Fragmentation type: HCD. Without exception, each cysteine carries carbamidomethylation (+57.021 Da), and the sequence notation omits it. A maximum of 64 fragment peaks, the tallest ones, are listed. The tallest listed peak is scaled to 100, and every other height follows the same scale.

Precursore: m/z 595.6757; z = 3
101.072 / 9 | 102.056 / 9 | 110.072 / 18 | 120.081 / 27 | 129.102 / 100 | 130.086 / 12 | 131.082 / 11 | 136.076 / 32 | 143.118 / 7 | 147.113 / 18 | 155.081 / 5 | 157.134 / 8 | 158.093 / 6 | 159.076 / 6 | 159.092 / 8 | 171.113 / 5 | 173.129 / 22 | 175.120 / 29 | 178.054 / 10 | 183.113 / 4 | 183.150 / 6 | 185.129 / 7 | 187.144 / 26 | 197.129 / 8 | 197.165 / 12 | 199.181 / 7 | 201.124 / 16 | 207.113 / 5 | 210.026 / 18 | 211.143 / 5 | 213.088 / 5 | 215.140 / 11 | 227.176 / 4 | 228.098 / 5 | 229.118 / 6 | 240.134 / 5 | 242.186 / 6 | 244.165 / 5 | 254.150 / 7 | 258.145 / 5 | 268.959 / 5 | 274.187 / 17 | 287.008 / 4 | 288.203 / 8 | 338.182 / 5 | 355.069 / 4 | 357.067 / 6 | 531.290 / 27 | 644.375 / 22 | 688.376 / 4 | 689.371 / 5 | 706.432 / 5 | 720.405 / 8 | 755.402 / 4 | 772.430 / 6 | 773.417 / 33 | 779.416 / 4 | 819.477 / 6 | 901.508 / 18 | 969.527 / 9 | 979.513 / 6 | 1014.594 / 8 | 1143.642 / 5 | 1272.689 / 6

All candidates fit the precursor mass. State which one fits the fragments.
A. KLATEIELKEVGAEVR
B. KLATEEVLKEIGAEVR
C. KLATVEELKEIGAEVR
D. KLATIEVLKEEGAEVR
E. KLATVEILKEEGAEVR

C
The counts of b and y ions that match are 5 for A, 9 for B, 11 for C, 5 for D and 7 for E.

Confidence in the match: 99%
Peak identities:
102.056: imm(E)
158.093: y1-NH3
175.120: y1
242.186: b2
274.187: y2
531.290: y5
644.375: y6
755.402: y7-H2O
772.430: y14++
773.417: y7
901.508: y8
1014.594: y9
1143.642: y10
1272.689: y11